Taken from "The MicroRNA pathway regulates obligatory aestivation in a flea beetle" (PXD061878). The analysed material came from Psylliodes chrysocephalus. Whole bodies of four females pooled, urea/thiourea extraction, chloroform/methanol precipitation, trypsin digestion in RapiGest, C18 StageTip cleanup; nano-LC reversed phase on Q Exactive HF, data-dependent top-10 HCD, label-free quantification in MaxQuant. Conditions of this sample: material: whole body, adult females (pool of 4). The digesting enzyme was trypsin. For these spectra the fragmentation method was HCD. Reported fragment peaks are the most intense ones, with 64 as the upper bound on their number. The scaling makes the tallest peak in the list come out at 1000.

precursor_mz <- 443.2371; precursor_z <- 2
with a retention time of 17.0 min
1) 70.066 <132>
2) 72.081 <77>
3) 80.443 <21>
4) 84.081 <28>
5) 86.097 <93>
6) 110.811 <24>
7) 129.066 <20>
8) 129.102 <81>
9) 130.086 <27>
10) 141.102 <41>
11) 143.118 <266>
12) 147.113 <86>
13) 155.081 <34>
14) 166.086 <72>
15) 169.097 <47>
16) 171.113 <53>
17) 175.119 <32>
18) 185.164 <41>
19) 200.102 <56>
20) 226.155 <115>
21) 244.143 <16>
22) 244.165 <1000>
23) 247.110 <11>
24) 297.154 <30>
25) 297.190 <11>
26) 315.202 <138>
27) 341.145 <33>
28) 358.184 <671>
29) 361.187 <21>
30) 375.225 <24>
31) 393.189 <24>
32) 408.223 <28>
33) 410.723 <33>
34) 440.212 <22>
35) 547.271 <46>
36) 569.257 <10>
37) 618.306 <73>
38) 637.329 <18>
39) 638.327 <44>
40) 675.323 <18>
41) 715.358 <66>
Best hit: GIPAGDVEK
Estimated probability: 0.98
Modifications: none; Error: -0.8 ppm; Bonds covered: 5 of 8; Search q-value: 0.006; Protein: Cytochrome c domain-containing protein (PSYICH_LOCUS1919, A0A9P0CIY4); Protein's organism: Psylliodes chrysocephalus; Order taken from the database: G1-I2, G5-D6, V7-E8
Peak labels: 70.066 = immonium P; 72.081 = immonium V; 84.081 = immonium K-17; 86.097 = immonium L/I; 129.066 = AG internal; 129.102 = y1-18; 130.086 = y1-17; 141.102 = PA-28 internal; 143.118 = a2; 147.113 = y1; 169.097 = PA internal; 171.113 = b2; 341.145 = PAGD internal; 358.184 = y7^2; 375.225 = y3; 440.212 = PAGDV internal; 547.271 = y5; 569.257 = PAGDVE internal; 618.306 = y6; 715.358 = y7